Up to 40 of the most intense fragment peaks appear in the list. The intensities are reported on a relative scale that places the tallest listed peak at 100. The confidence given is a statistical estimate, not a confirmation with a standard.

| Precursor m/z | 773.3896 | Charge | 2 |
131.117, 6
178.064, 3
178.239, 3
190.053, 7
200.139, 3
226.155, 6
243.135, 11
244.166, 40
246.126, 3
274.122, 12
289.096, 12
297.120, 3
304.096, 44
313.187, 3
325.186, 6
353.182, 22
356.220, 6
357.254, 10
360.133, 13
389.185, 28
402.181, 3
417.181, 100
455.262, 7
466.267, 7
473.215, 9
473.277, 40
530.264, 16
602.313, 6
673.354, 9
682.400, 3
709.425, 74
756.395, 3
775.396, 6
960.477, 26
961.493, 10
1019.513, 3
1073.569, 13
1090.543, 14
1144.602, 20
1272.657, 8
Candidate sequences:
#1 IC(cam)QALWTAEPTQK [confident]
PTMs: carbamidomethylation on C2 | Formula: C68H108N18O21S | Calculated monoisotopic mass: 1544.7657 Da | Precursor mass error: -0.7 ppm | Share of listed intensity explained: 28% | Backbone bonds with an ion: 7 of 12 | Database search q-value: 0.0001 | Precursor neutral mass: 1544.765 Da | Order not fixed by the main ion series: I1-C2, W6-T7, P10-K13
Annotated peaks:
131.117, 6 none
178.064, 3 none
178.239, 3 none
190.053, 7 none
200.139, 3 none
226.155, 6 none
243.135, 11 none
244.166, 40 none
246.126, 3 a2
274.122, 12 b2
289.096, 12 none
297.120, 3 none
304.096, 44 none
313.187, 3 internal QAL
325.186, 6 none
353.182, 22 none
356.220, 6 none
357.254, 10 none
360.133, 13 internal C(cam)QA
389.185, 28 none
402.181, 3 b3
417.181, 100 none
455.262, 7 y4-18
466.267, 7 none
473.215, 9 b4
473.277, 40 y4
530.264, 16 none
602.313, 6 y5
673.354, 9 y6
682.400, 3 none
709.425, 74 none
756.395, 3 y7-18
775.396, 6 none
960.477, 26 y8
961.493, 10 none
1019.513, 3 none
1073.569, 13 y9
1090.543, 14 none
1144.602, 20 y10
1272.657, 8 y11

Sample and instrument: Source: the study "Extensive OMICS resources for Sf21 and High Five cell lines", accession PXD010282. Species in the dataset: Spodoptera frugiperda and Trichoplusia ni. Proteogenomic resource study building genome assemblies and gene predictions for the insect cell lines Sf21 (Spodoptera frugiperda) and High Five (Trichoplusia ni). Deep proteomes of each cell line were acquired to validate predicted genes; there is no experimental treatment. Experimental condition: strain: High Five; material: cells; extract: tryptic peptides, high pH reversed-phase prefractionated; method: MaxQuant Andromeda peak list, HCD FTMS. The protein sample was treated with trypsin for digestion. Note that fragments of known charge are reported as if singly charged.